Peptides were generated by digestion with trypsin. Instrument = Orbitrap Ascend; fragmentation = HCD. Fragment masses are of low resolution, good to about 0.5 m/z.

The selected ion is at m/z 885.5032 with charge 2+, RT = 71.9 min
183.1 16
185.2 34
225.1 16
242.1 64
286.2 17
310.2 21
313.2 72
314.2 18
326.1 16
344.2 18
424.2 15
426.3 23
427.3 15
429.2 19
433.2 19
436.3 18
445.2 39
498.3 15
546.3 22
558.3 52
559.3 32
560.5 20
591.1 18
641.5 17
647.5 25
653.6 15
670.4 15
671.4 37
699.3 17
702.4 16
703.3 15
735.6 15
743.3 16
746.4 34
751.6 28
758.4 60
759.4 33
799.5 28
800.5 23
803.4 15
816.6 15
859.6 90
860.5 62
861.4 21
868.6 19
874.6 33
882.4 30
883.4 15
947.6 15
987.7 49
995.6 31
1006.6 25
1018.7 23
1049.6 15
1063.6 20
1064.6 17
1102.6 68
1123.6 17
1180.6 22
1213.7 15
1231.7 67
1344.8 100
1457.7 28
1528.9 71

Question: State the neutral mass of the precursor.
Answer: The neutral mass is 1768.992 Da, from (m/z − 1.00728) × 2.

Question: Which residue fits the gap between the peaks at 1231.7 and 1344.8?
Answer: Spacing 113.1 -> leucine or isoleucine (L/I), residue mass 113.1.

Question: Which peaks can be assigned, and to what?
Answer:
- y1, 185.2
- y2, 286.2
- y3, 433.2
- y4, 546.3
- y5, 647.5
- y6, 746.4
- y7, 874.6
- y8, 987.7
- y9, 1102.6
- y10, 1231.7
- y11, 1344.8
- y12, 1457.7
- y13, 1528.9
- b2, 242.1
- b3, 313.2
- b4, 426.3
- b10, 1123.6
- y10-H2O, 1213.7
- b2-NH3, 225.1
- b9-H2O, 1006.6

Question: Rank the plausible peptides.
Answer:
* LQAILEDIQVTLFTR(+10) (confidence 99%)

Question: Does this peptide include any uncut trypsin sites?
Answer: None were missed.

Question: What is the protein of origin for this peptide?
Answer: Bifunctional glutamate/proline--tRNA ligase (EPRS1, P07814), residues 1401 to 1415.

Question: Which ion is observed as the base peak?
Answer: The peak at m/z 1344.8 belongs to y11, i.e. the last 11 residues (LEDIQVTLFTR), charge 1+.